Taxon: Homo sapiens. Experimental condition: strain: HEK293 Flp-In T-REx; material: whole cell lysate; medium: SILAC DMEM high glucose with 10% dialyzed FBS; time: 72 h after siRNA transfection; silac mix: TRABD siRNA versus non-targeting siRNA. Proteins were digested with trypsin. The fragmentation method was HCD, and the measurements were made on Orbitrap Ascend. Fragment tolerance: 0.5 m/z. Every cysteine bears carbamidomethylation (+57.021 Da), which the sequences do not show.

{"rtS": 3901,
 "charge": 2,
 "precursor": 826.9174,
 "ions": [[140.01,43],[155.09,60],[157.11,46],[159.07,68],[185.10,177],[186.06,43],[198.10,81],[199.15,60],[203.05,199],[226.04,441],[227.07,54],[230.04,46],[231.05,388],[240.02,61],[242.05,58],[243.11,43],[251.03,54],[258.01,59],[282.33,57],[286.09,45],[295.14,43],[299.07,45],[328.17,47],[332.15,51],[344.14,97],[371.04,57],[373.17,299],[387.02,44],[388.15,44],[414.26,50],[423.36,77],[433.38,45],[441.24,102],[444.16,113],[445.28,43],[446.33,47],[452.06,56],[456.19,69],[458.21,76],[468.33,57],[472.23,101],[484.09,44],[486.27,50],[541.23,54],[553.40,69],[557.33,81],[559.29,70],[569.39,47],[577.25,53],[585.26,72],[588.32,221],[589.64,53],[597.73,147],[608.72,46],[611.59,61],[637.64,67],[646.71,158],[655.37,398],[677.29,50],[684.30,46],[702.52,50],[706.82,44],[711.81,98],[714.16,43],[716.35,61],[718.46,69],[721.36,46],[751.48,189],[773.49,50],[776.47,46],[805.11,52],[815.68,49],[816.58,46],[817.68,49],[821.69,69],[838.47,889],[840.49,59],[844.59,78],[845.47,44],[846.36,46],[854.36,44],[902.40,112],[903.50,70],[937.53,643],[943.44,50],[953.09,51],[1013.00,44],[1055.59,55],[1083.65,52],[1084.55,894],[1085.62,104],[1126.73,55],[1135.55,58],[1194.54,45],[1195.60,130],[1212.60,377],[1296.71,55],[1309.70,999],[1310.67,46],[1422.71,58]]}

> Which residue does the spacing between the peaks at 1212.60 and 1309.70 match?
Difference 97.10, in line with proline (P) (residue mass 97.05).

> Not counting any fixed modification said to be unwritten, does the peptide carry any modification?
Yes, list a heavy SILAC label on R13.

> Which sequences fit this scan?
TELPQFVSYFQQR(+10.01)
Assignment confidence: confident

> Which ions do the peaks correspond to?
185.10  y1
203.05  a2
231.05  b2
295.14  y2-H2O
344.14  b3
441.24  b4 or y3
541.23  a5
569.39  b5
588.32  y4
597.73  y9-H2O^2
655.37  y10^2
711.81  y11^2
716.35  b6
751.48  y5
838.47  y6
902.40  b8
903.50  b8 isotope
937.53  y7
1084.55  y8
1085.62  y8 isotope
1195.60  b10-NH3 or y9-NH3
1212.60  y9
1309.70  y10
1310.67  y10 isotope
1422.71  y11

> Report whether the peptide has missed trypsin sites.
Missed cleavages: none.

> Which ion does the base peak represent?
Assignment for m/z 1309.70: y10, i.e. the last 10 residues (PQFVSYFQQR), charge 1+.

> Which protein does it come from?
Tubulin--tyrosine ligase-like protein 12 (TTLL12, Q14166), residues 395 to 407.

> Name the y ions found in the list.
y1, y4, y5, y6, y7, y8, y9, y10 and y11.